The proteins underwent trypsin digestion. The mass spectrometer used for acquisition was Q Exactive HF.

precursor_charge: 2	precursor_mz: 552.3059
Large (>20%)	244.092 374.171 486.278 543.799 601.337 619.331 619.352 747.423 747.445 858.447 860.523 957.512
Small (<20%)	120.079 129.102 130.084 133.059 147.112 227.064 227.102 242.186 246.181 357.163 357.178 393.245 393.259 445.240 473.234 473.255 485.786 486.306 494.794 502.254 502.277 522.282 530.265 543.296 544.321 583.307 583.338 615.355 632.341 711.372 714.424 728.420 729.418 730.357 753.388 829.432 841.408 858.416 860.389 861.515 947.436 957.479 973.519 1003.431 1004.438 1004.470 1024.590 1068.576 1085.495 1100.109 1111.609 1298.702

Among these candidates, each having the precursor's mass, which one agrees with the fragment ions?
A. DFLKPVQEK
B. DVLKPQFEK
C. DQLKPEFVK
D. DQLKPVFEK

Option C. Matched b and y ions stand at 5 for A, 3 for B, 13 for C and 9 for D.

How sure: 0.99
Identified fragments:
immonium F 120.08
y1-H2O 129.10
y1-NH3 130.08
y1 147.11
b2-NH3 227.06
int. PE 227.10
int. LK 242.19
b2 244.09
y2 246.18
b3 357.18
int. PEF 374.17
y3 393.25
y8-H2O^2+ 485.79
y8-NH3^2+ 486.28
y8^2+ 494.79
y4 522.28
precursor-H2O^2+ 543.30
precursor-NH3^2+ 543.80
y5-H2O 601.34
y5 619.35
b6 711.37
y6-H2O 729.42
y6 747.45
b7-NH3 841.41
b7 858.45
y7 860.52
b8 957.51